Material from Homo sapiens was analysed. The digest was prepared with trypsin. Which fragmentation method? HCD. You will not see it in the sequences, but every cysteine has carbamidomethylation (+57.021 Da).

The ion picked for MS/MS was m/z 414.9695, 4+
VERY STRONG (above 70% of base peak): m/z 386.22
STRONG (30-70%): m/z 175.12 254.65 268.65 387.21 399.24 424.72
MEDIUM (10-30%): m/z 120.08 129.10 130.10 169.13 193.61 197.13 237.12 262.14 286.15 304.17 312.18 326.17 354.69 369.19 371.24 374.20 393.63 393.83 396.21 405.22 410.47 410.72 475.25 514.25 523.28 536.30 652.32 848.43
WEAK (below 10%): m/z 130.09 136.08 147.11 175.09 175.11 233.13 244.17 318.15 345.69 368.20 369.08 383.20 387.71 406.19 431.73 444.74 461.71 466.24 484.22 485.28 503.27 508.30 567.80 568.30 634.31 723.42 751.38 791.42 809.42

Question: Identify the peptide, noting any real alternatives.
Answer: RELHATTPVEHPNR
Est. probability: 99%

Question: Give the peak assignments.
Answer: 175.12: y1 | 386.22: y3 | 193.61: y3(2+) | 523.28: y4 | 262.14: y4(2+) | 652.32: y5 | 751.38: y6 | 848.43: y7 | 424.72: y7(2+) | 475.25: y8(2+) | 286.15: b2 | 399.24: b3 | 536.30: b4 | 268.65: b4(2+) | 304.17: b5(2+) | 354.69: b6(2+) | 809.42: b7 | 405.22: b7(2+) | 503.27: b9(2+) | 567.80: b10(2+) | 368.20: y3-H2O | 369.19: y3-NH3 | 318.15: y5-NH3(2+) | 466.24: y8-H2O(2+) | 345.69: b6-H2O(2+) | 791.42: b7-H2O | 396.21: b7-H2O(2+) | 444.74: b8-H2O(2+) | 371.24: a3 | 508.30: a4 | 410.47: parent-H2O(4+) | 410.72: parent-NH3(4+) | 169.13: internal-PV-CO | 197.13: internal-PV | 326.17: internal-PVE

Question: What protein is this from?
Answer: Methylcytosine dioxygenase TET1 (TET1, Q8NFU7), residues 2025 to 2038.